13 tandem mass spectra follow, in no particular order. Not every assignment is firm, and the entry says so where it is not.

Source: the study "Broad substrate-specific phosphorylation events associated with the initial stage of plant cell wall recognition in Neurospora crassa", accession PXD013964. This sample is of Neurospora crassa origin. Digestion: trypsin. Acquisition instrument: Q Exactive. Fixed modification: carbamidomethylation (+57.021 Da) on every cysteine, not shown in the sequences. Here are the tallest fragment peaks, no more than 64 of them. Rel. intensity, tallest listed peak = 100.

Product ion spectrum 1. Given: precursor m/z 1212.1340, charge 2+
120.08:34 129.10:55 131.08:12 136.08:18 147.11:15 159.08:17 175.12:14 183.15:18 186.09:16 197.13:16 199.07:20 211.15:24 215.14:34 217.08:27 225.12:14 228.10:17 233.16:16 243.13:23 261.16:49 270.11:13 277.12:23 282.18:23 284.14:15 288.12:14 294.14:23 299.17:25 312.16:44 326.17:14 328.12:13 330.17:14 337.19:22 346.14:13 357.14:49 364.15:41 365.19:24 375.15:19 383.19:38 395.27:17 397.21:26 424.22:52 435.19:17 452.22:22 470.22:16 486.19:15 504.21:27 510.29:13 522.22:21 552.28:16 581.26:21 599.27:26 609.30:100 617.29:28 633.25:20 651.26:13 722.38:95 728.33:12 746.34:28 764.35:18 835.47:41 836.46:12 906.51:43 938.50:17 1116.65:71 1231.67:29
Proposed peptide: EISASEFINTVDPIAILGQYNK at M+1, probable, 95%
Modifications: none
Molecular formula: C109H172N26O36
Identified fragments: 147.11 (y1+); 261.16 (y2+); 424.22 (y3+); 552.28 (y4+); 609.30 (y5+); 722.38 (y6+); 835.47 (y7+); 906.51 (y8+); 1116.65 (y10+); 1231.67 (y11+); 243.13 (b2+); 330.17 (b3+); 764.35 (b7+); 129.10 (y1-H2O+); 225.12 (b2-H2O+); 312.16 (b3-H2O+); 383.19 (b4-H2O+); 470.22 (b5-H2O+); 599.27 (b6-H2O+); 746.34 (b7-H2O+); 215.14 (a2+); 131.08 (int(SA-CO)); 159.08 (int(SA)); 183.15 (int(PI-CO)); 186.09 (int(GQ)); 199.07 (int(SE-H2O)); 211.15 (int(PI)); 217.08 (int(SE)); 270.11 (int(ASE-H2O)); 277.12 (int(EF)); 282.18 (int(PIA)); 288.12 (int(ASE)); 299.17 (int(LGQ)); 326.17 (int(DPI)); 364.15 (int(SEF)); 375.15 (int(SASE)); 395.27 (int(PIAI)); 397.21 (int(DPIA)); 435.19 (int(ASEF)); 120.08 (imm F); 136.08 (imm Y)

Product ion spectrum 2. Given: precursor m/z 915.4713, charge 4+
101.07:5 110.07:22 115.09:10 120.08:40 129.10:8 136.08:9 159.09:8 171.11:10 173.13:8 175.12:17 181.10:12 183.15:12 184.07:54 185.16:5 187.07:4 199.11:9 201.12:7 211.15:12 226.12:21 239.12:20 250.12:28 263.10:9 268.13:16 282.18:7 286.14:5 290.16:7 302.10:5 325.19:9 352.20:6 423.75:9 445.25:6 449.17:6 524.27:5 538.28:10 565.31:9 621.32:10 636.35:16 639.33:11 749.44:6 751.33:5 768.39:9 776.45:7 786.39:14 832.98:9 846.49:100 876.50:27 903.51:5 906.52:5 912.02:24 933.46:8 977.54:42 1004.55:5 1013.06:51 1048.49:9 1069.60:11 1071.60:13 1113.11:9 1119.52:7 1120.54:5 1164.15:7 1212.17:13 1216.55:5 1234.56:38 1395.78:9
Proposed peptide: HTLWTFFDADPTSIAMASLRPLNPQPLAYVQR at M+2, secure, 99%
Modifications: none
Molecular formula: C168H254N44O46S
Identified fragments: 175.12 (y1+); 565.31 (y4+); 636.35 (y5+); 749.44 (y6+); 846.49 (y7+); 423.75 (y7++); 1071.60 (y9+); 1395.78 (y12+); 776.45 (y13++); 832.98 (y14++); 876.50 (y15++); 912.02 (y16++); 977.54 (y17++); 1013.06 (y18++); 1069.60 (y19++); 1113.11 (y20++); 1212.17 (y22++); 239.12 (b2+); 352.20 (b3+); 538.28 (b4+); 639.33 (b5+); 786.39 (b6+); 933.46 (b7+); 1048.49 (b8+); 1119.52 (b9+); 1234.56 (b10+); 903.51 (y16-NH3++); 1004.55 (y18-NH3++); 621.32 (b5-H2O+); 768.39 (b6-H2O+); 1216.55 (b10-H2O+); 171.11 (int(PT-CO)); 173.13 (int(SI-CO)); 181.10 (int(PT-H2O)); 183.15 (int(PL-CO)); 187.07 (int(DA)); 199.11 (int(PT)); 201.12 (int(SI)); 211.15 (int(PL)); 226.12 (int(PQ)); 263.10 (int(FD)); 282.18 (int(PLA)); 302.10 (int(DAD)); 325.19 (int(PLN)); 445.25 (int(PLAY)); 449.17 (int(FDAD)); 101.07 (imm Q); 110.07 (imm H); 120.08 (imm F); 136.08 (imm Y); 159.09 (imm W)

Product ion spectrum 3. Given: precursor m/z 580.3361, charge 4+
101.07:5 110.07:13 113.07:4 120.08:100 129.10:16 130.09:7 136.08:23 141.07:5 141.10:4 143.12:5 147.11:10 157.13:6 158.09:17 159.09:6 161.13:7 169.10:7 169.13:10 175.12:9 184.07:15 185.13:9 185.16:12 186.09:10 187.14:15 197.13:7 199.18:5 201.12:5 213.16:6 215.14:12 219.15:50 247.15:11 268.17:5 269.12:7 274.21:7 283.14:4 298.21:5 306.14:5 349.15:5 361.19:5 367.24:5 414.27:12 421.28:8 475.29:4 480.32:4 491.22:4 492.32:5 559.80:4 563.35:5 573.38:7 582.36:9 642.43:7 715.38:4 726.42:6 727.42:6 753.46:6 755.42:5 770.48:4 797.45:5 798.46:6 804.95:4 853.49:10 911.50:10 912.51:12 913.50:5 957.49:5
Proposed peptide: NATIVLPVMGRPVPFHINTIK at M+1, probable, 85%
Modifications: none
Molecular formula: C107H177N29O26S
Identified fragments: 147.11 (y1+); 475.29 (y4+); 755.42 (y13++); 804.95 (y14++); 853.49 (y15++); 186.09 (b2+); 129.10 (y1-H2O+); 130.09 (y1-NH3+); 269.12 (b3-H2O+); 913.50 (b17-NH3++); 158.09 (a2+); 110.07 (imm H); 120.08 (imm F)

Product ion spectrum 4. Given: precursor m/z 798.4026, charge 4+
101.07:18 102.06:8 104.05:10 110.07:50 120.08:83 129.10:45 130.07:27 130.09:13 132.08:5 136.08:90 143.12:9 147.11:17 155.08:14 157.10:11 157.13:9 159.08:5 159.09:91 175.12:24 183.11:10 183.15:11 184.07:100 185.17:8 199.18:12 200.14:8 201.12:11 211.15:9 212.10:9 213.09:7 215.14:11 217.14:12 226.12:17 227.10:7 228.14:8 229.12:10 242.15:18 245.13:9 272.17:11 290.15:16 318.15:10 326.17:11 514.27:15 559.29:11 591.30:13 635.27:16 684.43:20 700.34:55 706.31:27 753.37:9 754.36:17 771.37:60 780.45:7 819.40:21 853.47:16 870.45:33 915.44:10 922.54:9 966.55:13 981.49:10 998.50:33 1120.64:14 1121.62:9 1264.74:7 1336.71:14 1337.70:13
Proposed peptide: IPYAHDFAIWSLDWHPLGHILASGSNDR at M+2, probable, 90%
Modifications: none
Molecular formula: C148H210N40O40
Identified fragments: 175.12 (y1+); 290.15 (y2+); 635.27 (y6+); 318.15 (y6++); 706.31 (y7+); 819.40 (y8+); 1336.71 (y13+); 211.15 (b2+); 915.44 (b8+); 183.15 (a2+); 110.07 (imm H); 120.08 (imm F); 136.08 (imm Y); 159.09 (imm W)

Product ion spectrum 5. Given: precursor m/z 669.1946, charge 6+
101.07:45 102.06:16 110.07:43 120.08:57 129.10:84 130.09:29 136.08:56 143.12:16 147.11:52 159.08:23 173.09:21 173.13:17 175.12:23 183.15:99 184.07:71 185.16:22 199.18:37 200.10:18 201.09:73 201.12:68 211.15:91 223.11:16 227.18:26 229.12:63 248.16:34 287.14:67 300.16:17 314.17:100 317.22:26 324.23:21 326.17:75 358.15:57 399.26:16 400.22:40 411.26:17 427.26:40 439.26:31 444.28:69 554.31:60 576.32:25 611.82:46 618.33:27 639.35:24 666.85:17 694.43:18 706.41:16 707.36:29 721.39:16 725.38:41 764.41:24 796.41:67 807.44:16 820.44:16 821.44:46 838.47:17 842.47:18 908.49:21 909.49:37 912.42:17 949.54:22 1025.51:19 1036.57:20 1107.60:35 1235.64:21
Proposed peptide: TGQLPIDIPLIVSNHPTFEPLAQSYGIEFHHLPVTK at M+1, favoured, 80%; alternatively TGQLPIDIPLIVSN(deam)HPTFEPLAQSYGIEFHHLPVTK, outside chance, 5%
The extra dalton could be deamidation or an isotope peak.
Identified fragments (top candidate): 147.11 (y1+); 248.16 (y2+); 444.28 (y4+); 694.43 (y6+); 1107.60 (y9+); 554.31 (y9++); 639.35 (y11++); 764.41 (y13++); 159.08 (b2+); 287.14 (b3+); 400.22 (b4+); 725.38 (b7+); 838.47 (b8+); 129.10 (y1-H2O+); 130.09 (y1-NH3+); 427.26 (y4-NH3+); 821.44 (b8-NH3+); 300.16 (int(GIE)); 324.23 (int(LPI)); 326.17 (int(PID)); 411.26 (int(LPVT)); 439.26 (int(LPID)); 101.07 (imm Q); 102.06 (imm E); 110.07 (imm H); 120.08 (imm F); 136.08 (imm Y)

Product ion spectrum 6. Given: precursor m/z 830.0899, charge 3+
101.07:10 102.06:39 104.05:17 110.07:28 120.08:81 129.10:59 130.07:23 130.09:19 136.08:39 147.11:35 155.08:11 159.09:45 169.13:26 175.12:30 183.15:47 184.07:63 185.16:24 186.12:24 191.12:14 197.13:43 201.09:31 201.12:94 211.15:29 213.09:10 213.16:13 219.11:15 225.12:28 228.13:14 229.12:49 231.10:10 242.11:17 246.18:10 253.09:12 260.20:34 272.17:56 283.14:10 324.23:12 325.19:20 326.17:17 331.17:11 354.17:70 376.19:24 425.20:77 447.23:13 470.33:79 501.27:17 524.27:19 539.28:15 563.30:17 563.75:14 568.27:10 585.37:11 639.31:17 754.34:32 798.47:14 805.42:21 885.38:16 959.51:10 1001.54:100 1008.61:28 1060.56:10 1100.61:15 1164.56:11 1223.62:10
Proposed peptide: HDTTLADMSATEIVPVIETWTR at M+2, probable, 90%
Modifications: none
Molecular formula: C108H172N28O37S
Identified fragments: 175.12 (y1+); 563.30 (y4+); 805.42 (y6+); 1001.54 (y8+); 501.27 (y8++); 1100.61 (y9+); 253.09 (b2+); 568.27 (b5+); 639.31 (b6+); 754.34 (b7+); 885.38 (b8+); 563.75 (b11-H2O++); 102.06 (imm E); 104.05 (imm M); 110.07 (imm H); 159.09 (imm W)

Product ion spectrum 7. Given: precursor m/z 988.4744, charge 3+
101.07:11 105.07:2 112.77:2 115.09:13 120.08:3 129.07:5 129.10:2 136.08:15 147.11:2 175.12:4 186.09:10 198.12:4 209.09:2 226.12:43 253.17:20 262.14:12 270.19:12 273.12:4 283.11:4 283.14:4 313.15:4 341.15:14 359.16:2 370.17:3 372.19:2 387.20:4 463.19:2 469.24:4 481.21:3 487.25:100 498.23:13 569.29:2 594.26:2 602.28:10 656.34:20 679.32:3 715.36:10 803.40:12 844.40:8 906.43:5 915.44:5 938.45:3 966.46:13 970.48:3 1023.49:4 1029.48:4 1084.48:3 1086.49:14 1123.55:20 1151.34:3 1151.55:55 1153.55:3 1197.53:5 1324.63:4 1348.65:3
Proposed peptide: IRPSSDFYGQPQSGQVQGNAELDPQDK at M+2, probable, 85%
Modifications: none
Molecular formula: C126H193N37O46
Identified fragments: 147.11 (y1+); 262.14 (y2+); 487.25 (y4+); 602.28 (y5+); 715.36 (y6+); 844.40 (y7+); 915.44 (y8+); 1029.48 (y9+); 1086.49 (y10+); 1153.55 (y21++); 270.19 (b2+); 656.34 (b6+); 803.40 (b7+); 966.46 (b8+); 1023.49 (b9+); 1151.55 (b10+); 938.45 (b17++); 129.10 (y1-H2O+); 372.19 (y3-H2O+); 469.24 (y4-H2O+); 1197.53 (y11-NH3+); 253.17 (b2-NH3+); 175.12 (b3-H2O++); 1123.55 (a10+); 186.09 (int(GQ)); 198.12 (int(QP-CO)); 226.12 (int(QP)); 273.12 (int(QSG)); 283.14 (int(GQP)); 313.15 (int(PQS)); 341.15 (int(DPQ)); 370.17 (int(PQSG)); 498.23 (int(PQSGQ)); 101.07 (imm Q); 120.08 (imm F); 136.08 (imm Y)

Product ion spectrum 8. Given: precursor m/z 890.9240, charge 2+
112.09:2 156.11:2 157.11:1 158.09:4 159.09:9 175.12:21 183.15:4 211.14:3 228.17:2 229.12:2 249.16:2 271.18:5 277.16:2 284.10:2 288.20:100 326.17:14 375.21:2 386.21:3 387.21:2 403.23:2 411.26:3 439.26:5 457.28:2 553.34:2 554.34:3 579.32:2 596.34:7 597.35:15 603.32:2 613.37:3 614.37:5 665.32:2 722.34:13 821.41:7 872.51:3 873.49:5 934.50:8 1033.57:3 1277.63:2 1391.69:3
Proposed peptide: MAWNDEVLVGSQTSSR at M+1, secure, 99%
Modifications: none
Molecular formula: C74H118N22O27S
Identified fragments: 175.12 (y1+); 665.32 (y6+); 722.34 (y7+); 821.41 (y8+); 934.50 (y9+); 1033.57 (y10+); 1277.63 (y12+); 1391.69 (y13+); 157.11 (y1-H2O+); 158.09 (y1-NH3+); 112.09 (imm R-NH3); 159.09 (imm W)

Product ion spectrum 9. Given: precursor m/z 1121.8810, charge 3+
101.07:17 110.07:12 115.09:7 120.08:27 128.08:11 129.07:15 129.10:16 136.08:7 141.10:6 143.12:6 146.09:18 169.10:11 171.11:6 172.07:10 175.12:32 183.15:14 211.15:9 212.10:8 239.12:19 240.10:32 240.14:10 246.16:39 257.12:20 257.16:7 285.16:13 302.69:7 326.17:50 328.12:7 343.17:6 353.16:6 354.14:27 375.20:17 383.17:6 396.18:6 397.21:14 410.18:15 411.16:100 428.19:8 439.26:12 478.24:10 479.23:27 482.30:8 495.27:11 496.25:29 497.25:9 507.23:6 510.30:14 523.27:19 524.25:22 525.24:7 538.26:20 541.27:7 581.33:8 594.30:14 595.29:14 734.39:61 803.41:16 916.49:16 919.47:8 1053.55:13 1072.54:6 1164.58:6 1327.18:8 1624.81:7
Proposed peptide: QQNGIAPLDLAAGSFGVSQDLQHLS(ph)PVYEAR at M+2, probable, 90%
Modifications: phosphorylation on S25
Molecular formula: C144H226N41O50P
Identified fragments: 175.12 (y1+); 246.16 (y2+); 375.20 (y3+); 538.26 (y4+); 734.39 (y6+); 257.12 (b2+); 428.19 (b4+); 541.27 (b5+); 803.41 (y7-H3PO4+); 916.49 (y8-H3PO4+); 1053.55 (y9-H3PO4+); 1624.81 (y14-H3PO4+); 239.12 (b2-H2O+); 240.10 (b2-NH3+); 353.16 (b3-H2O+); 354.14 (b3-NH3+); 410.18 (b4-H2O+); 411.16 (b4-NH3+); 523.27 (b5-H2O+); 524.25 (b5-NH3+); 594.30 (b6-H2O+); 595.29 (b6-NH3+); 919.47 (b9-H2O+); 101.07 (a1+); 343.17 (a3+); 129.07 (int(AG)); 141.10 (int(AP-CO)); 143.12 (int(GI-CO)); 169.10 (int(AP)); 171.11 (int(GI)); 172.07 (int(NG)); 183.15 (int(PL-CO)); 211.15 (int(PL)); 285.16 (int(NGI)); 326.17 (int(PLD)); 397.21 (int(APLD)); 439.26 (int(PLDL)); 510.30 (int(PLDLA)); 581.33 (int(PLDLAA)); 110.07 (imm H); 120.08 (imm F); 136.08 (imm Y)

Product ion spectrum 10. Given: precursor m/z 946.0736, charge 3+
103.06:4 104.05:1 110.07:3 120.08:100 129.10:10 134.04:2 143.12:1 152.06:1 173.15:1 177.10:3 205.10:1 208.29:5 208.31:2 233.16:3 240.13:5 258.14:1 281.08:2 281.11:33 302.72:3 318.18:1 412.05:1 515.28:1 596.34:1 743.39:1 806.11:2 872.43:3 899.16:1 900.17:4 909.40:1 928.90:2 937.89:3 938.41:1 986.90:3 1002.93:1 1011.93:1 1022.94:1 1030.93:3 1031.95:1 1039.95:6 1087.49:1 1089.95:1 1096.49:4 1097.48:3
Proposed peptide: no reliable match

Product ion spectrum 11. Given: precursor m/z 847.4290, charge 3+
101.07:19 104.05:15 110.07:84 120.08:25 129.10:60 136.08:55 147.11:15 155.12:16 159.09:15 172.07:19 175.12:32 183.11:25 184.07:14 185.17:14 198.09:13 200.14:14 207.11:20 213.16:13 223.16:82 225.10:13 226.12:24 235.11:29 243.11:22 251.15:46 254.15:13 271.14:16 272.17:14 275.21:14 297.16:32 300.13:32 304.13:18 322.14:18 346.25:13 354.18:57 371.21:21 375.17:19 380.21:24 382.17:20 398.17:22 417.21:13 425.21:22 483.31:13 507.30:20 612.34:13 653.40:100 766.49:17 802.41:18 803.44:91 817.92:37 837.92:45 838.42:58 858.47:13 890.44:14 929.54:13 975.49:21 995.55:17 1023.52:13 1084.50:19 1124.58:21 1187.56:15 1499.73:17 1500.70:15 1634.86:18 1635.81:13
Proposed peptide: GANGVAYASLPDNAIEHFVEHAKK at M+2, probable, 90%
Modifications: none
Molecular formula: C113H172N32O35
Identified fragments: 147.11 (y1+); 275.21 (y2+); 346.25 (y3+); 483.31 (y4+); 612.34 (y5+); 995.55 (y8+); 1124.58 (y9+); 817.92 (y14++); 243.11 (b3+); 300.13 (b4+); 129.10 (y1-H2O+); 225.10 (b3-H2O+); 382.17 (b5-NH3+); 101.07 (a2+); 271.14 (int(NGV)); 304.13 (int(YAS-H2O)); 322.14 (int(YAS)); 398.17 (int(PDNA)); 110.07 (imm H); 120.08 (imm F); 136.08 (imm Y)

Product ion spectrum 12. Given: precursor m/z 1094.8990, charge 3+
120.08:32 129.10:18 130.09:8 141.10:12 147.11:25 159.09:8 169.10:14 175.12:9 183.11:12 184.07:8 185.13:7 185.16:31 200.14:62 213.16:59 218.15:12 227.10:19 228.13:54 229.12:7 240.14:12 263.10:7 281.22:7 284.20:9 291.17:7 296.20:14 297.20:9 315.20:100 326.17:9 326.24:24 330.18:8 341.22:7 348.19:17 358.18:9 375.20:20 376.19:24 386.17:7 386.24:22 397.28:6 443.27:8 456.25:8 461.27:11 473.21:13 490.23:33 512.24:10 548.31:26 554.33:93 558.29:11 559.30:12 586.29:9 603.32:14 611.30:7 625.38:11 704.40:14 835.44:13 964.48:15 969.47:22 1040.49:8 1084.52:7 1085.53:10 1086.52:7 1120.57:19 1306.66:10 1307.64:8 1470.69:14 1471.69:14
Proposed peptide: IVIAPGDNTKGEGIPEVGEVWGVEMGVSLGSGK at M+1, probable, 85%; alternatively IVIAPGDN(deam)TKGEGIPEVGEVWGVEMGVSLGSGK, outside chance, 5%
The extra dalton could be deamidation or an isotope peak.
Modifications: none
Molecular formula: C144H233N37O48S
Identified fragments (top candidate): 147.11 (y1+); 291.17 (y3+); 348.19 (y4+); 461.27 (y5+); 548.31 (y6+); 704.40 (y8+); 835.44 (y9+); 964.48 (y10+); 1120.57 (y12+); 1306.66 (y13+); 213.16 (b2+); 326.24 (b3+); 397.28 (b4+); 129.10 (y1-H2O+); 130.09 (y1-NH3+); 330.18 (y4-H2O+); 443.27 (y5-H2O+); 185.16 (a2+); 284.20 (int(VIA)); 326.17 (int(PEV)); 512.24 (int(PEVGE)); 159.09 (imm W)

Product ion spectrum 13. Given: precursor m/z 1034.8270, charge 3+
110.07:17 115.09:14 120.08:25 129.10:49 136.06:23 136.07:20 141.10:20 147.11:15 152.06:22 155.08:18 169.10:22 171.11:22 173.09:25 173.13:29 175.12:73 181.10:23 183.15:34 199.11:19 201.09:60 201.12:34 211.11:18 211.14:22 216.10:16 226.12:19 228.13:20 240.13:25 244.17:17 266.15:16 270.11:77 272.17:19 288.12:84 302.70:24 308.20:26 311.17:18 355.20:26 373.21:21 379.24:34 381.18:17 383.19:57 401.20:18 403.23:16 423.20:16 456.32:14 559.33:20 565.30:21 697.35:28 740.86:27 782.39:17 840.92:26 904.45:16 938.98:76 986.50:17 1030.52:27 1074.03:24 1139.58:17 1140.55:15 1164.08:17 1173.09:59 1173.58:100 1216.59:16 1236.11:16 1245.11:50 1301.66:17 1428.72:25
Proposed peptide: AESLLGSPTSGGS(ph)PVSLSPRPSSSVSGSYGGR at M+2, probable, 85%
Modifications: phosphorylation on S13
Molecular formula: C126H207N38O51P
Identified fragments: 175.12 (y1+); 782.39 (y8+); 697.35 (y14++); 740.86 (y15++); 840.92 (y17++); 938.98 (y19++); 201.09 (b2+); 288.12 (b3+); 401.20 (b4+); 1030.52 (y22-H3PO4++); 1074.03 (y23-H3PO4++); 1173.09 (y25-H3PO4++); 1216.59 (y26-H3PO4++); 1245.11 (y27-H3PO4++); 1301.66 (y28-H3PO4++); 270.11 (b3-H2O+); 383.19 (b4-H2O+); 173.09 (a2+); 373.21 (a4+); 171.11 (int(LG)); 173.13 (int(SL-CO)); 181.10 (int(PT-H2O)); 199.11 (int(PT)); 201.12 (int(SL)); 355.20 (int(LGSP)); 136.07 (imm Y)